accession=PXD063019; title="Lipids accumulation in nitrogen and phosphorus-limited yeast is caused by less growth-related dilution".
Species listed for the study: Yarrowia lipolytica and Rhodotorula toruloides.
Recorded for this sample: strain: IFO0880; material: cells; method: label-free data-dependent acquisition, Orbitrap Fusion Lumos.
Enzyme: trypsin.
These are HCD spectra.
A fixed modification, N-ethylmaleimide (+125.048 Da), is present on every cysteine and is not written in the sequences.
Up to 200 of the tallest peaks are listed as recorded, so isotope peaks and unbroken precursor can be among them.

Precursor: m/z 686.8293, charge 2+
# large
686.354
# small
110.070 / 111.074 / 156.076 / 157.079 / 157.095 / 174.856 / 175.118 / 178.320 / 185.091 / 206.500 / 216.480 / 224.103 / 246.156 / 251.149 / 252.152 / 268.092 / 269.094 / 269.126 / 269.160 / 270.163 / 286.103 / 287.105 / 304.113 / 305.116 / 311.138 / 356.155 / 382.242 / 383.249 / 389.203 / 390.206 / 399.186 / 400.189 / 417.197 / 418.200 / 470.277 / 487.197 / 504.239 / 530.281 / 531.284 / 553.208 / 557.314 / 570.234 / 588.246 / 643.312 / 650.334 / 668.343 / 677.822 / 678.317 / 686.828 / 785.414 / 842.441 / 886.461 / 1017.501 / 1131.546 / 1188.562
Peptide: SPGNMTPALEEAR
Certainty: high
Modified residues: none
Formula: C56H93N17O21S
Theoretical neutral mass: 1371.6453 Da
Mass error: -0.9 ppm
Matched intensity: 15%
Cleavages seen: 9 of 12
Order taken from the database: P7-L9
Interpreted peaks:
157.095  a2+
175.118  y1+
185.091  b2+
224.103  b3-H2O+
246.156  y2+
269.126  internal PGN
356.155  b4+
487.197  b5+
504.239  y4+
570.234  b6-H2O+
588.246  b6+
643.312  y12++
677.822  parent-H2O++
678.317  parent-NH3++
686.828  parent++
785.414  y7+
886.461  y8+
1017.501  y9+
1131.546  y10+
1188.562  y11+